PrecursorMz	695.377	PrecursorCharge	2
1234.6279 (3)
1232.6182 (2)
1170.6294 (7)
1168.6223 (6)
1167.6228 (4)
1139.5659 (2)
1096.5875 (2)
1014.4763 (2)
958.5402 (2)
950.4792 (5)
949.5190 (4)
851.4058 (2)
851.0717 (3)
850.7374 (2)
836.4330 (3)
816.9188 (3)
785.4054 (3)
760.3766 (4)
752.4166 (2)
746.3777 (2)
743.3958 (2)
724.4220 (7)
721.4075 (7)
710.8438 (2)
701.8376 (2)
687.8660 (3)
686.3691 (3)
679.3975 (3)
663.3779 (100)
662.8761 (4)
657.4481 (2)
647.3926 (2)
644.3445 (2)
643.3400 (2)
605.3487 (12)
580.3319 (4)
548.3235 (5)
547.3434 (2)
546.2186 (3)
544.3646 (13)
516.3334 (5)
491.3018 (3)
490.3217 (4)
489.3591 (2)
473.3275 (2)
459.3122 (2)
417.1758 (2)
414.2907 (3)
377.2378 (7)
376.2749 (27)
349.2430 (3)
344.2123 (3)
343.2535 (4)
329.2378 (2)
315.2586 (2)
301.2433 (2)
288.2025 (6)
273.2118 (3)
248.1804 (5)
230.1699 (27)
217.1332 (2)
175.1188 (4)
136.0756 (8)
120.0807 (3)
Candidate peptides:
1. (tmt)-FLDFM(ox)DK(tmt) (confidence 99%)
Elemental formula: C59[13C]8H102N10[15N]2O17S
Calculated monoisotopic mass: 1388.7416 Da
From protein: Phosphatidylinositol 5-phosphate 4-kinase, isoform A (PIP4K, Q8SXX1)
Residues: 395-401
Organism: Drosophila melanogaster
Order not fixed by the main ion series: none
Identified fragments: 376.2749 (y1), 491.3018 (y2), 785.4054 (y4), 377.2378 (b1), 490.3217 (b2), 605.3487 (b3), 752.4166 (b4), 1014.4763 (b6), 721.4075 (y4-CH4SO), 836.4330 (y5-CH4SO), 949.5190 (y6-CH4SO), 950.4792 (b6-CH4SO), 349.2430 (a1), 724.4220 (a4), 663.3779 (parent-CH4SO++), 686.3691 (parent-H2O++), 120.0807 (immonium F), 230.1699 (intact tag)

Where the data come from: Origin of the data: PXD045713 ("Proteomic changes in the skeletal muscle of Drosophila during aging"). Material from Drosophila melanogaster was analysed. Recorded for this sample: run type: fraction series; strain: w1118; material: thorax (skeletal muscle), male; mixed conditions: age 1 week and 8 weeks; fraction: 6. The digestion used trypsin. Instrument = Orbitrap Fusion; fragmentation = HCD.